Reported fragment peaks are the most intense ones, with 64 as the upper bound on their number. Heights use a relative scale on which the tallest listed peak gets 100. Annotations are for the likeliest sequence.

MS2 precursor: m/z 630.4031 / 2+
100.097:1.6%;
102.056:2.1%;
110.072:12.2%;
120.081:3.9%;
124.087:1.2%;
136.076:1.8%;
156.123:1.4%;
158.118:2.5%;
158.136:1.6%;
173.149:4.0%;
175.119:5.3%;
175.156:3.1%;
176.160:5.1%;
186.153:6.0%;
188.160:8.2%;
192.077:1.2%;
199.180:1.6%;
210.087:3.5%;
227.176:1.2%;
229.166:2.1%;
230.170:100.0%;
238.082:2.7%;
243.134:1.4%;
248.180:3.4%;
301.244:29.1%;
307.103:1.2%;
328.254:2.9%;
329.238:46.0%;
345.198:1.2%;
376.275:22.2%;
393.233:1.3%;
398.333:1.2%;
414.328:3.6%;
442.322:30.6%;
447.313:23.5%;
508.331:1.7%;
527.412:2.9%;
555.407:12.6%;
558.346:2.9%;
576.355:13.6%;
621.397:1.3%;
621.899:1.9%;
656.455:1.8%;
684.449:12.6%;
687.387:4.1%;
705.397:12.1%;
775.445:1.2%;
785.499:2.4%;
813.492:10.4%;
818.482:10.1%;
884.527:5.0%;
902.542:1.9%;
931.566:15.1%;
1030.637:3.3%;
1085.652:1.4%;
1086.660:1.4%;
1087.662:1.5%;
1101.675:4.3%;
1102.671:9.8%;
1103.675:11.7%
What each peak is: [(376.275, "y1 +K(+229.16)"), (447.313, "y2 +A"), (576.355, "y3 +E"), (705.397, "y4 +E"), (818.482, "y5 +L"), (931.566, "y6 +L"), (329.238, "b1 +(+229.16)-V"), (442.322, "b2 +L"), (555.407, "b3 +L"), (684.449, "b4 +E"), (813.492, "b5 +E"), (884.527, "b6 +A"), (558.346, "y3-H2O"), (687.387, "y4-H2O"), (301.244, "a1"), (414.328, "a2"), (527.412, "a3"), (656.455, "a4"), (785.499, "a5"), (621.397, "precursor-H2O^2+"), (199.180, "internal LL-CO"), (227.176, "internal LL"), (243.134, "internal LE"), (102.056, "imm(E)"), (230.170, "cleaved tag"), (621.899, "precursor-H2O^2+ 13C")]
Peptide: (+229.16)-VLLEEAK(+229.16)
Conf.: 99%
Runners-up: n/a
Cleavages seen: 6 of 6
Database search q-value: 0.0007
Order not fixed by the main ion series: none

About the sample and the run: Taxonomy: Mus musculus. Recorded for this sample: strain: C57BL/6 background; material: tibialis anterior muscle; health: mixed: healthy and Duchenne muscular dystrophy models; multiplexed genotypes: wild type, mdx, mdx52 (3 mice each); fraction: IEF fraction 55. The peptides result from digestion with trypsin. MS/MS on Q Exactive, fragmentation by HCD.